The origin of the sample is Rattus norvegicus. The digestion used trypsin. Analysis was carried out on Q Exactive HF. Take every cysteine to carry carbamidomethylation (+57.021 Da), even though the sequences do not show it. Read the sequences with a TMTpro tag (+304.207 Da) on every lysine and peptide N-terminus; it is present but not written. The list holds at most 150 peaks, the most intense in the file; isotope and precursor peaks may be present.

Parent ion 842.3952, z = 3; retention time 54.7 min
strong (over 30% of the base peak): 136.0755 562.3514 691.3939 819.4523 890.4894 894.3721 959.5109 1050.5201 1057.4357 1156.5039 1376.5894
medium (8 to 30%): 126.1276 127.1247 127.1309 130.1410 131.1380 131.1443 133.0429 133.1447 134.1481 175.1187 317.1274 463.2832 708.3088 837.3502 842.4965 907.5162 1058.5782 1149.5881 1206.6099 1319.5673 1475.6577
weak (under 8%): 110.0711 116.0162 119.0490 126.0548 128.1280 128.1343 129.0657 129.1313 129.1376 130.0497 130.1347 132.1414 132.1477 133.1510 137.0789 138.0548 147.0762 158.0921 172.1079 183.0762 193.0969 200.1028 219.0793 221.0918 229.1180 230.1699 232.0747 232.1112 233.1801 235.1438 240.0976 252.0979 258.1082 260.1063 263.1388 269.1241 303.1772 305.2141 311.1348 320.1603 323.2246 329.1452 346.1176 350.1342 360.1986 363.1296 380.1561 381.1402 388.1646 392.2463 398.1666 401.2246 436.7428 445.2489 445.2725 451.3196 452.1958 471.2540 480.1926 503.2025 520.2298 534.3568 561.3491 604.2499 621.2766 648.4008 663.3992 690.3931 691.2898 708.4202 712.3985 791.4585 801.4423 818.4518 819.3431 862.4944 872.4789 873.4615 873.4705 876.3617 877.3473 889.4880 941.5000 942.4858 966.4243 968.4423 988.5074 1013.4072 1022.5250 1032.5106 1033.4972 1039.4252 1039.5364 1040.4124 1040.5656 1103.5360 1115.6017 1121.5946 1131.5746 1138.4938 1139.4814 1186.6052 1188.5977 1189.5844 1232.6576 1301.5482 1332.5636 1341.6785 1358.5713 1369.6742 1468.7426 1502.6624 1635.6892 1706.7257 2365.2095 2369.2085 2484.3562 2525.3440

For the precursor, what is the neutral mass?
The expression (m/z − 1.00728) × 3 evaluates to 2524.164 Da.

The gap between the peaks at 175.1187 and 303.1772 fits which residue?
A residue mass of 128.0586, that of glutamine (Q), matches the observed gap of 128.0585.

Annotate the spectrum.
| m/z | ion |
|---|---|
| 175.12 | y1 +R |
| 303.18 | y2 +Q |
| 360.20 | y3 +G |
| 520.23 | y4 +C |
| 621.28 | y5 +T |
| 708.31 | y6 +S |
| 837.35 | y7 +E |
| 894.37 | y8 +G |
| 1057.44 | y9 +Y |
| 1156.50 | y10 +V |
| 1319.57 | y11 +Y |
| 1376.59 | y12 +G |
| 1475.66 | y13 +V |
| 1635.69 | y14 +C |
| 1706.73 | y15 +A |
| 392.25 | b1 +S |
| 463.28 | b2 +A |
| 562.35 | b3 +V |
| 691.39 | b4 +E |
| 819.45 | b5 +Q |
| 890.49 | b6 +A |
| 1050.52 | b7 +C |
| 1149.59 | b8 +V |
| 1206.61 | b9 +G |
| 1369.67 | b10 +Y |
| 1468.74 | b11 +V |
| 158.09 | y1-NH3 |
| 503.20 | y4-NH3 |
| 604.25 | y5-NH3 |
| 819.34 | y7-H2O |
| 876.36 | y8-H2O |
| 877.35 | y8-NH3 |
| 1039.43 | y9-H2O |
| 1040.41 | y9-NH3 |
| 1138.49 | y10-H2O |
| 1139.48 | y10-NH3 |
| 1301.55 | y11-H2O |
| 1358.57 | y12-H2O |
| 445.27 | b2-H2O |
| 801.44 | b5-H2O |
| 872.48 | b6-H2O |
| 873.46 | b6-NH3 |
| 1032.51 | b7-H2O |
| 1033.50 | b7-NH3 |
| 1131.57 | b8-H2O |
| 1188.60 | b9-H2O |
| 1189.58 | b9-NH3 |
| 534.36 | a3 |
| 663.40 | a4 |
| 791.46 | a5 |
| 862.49 | a6 |
| 1022.53 | a7 |
| 1121.59 | a8 |
| 1341.68 | a10 |
| 172.11 | int QA-CO |
| 193.10 | int GY-CO |
| 200.10 | int QA |
| 221.09 | int GY |
| 229.12 | int VE |
| 232.07 | int AC |
| 232.11 | int CV-CO |
| 235.14 | int YV-CO |
| 240.10 | int EQ-H2O |
| 258.11 | int EQ |
| 260.11 | int CV |
| 263.14 | int YV |
| 311.13 | int EQA-H2O |
| 317.13 | int CVG |
| 320.16 | int VGY |
| 329.15 | int EQA |
| 346.12 | int CGQ |
| 350.13 | int YGE |
| 388.16 | int ACVG |
| 480.19 | int CVGY |
| 133.04 | imm(C(cam)) |
| 136.08 | imm(Y) |
| 305.21 | tag ion |
| 126.13 | reporter |
| 127.12 | reporter |
| 127.13 | reporter |
| 128.13 | reporter |
| 128.13 | reporter |
| 129.13 | reporter |
| 129.14 | reporter |
| 130.13 | reporter |
| 130.14 | reporter |
| 131.14 | reporter |
| 131.14 | reporter |
| 132.14 | reporter |
| 132.15 | reporter |
| 133.14 | reporter |
| 133.15 | reporter |
| 134.15 | reporter |
| 137.08 | imm(Y) 13C |

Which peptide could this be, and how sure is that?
{"SAVEQACVGYVYGESTCGQR": 0.99}